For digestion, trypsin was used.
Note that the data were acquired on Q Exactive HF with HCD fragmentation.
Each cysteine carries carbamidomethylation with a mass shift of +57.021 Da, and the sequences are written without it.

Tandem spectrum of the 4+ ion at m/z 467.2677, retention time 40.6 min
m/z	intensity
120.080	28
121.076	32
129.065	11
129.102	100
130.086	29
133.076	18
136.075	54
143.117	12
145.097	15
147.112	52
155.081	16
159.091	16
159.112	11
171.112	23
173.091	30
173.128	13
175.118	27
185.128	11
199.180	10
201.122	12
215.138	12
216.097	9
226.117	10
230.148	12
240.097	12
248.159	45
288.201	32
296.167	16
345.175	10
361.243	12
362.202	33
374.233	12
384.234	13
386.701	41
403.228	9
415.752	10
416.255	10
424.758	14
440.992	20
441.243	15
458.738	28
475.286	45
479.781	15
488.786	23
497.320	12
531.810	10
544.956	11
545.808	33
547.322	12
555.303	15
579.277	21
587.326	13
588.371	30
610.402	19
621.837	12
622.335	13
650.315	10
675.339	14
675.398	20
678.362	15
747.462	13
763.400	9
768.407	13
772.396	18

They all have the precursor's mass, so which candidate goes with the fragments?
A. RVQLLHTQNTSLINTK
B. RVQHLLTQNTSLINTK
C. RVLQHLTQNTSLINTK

Option A. Matched b and y ions per candidate: 14 for A, 12 for B and 12 for C.

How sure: 0.99
Interpreted peaks: 129.10 y1-H2O, 147.11 y1, 475.29 y4, 248.16 y2, 545.81 b9²⁺, 362.20 y3, 588.37 y5, 173.09 y3-NH3²⁺, 130.09 y1-NH3, 120.08 b2-NH3²⁺, 488.79 b8²⁺, 675.40 y6, 610.40 b5, 479.78 b8-H2O²⁺, 424.76 b7²⁺, 384.23 b3, 747.46 b6, 587.33 b10-H2O²⁺, 230.15 y2-H2O, 497.32 b4, 374.23 b6²⁺, 416.26 b7-H2O²⁺+i, 415.75 b7-H2O²⁺, 345.18 y3-NH3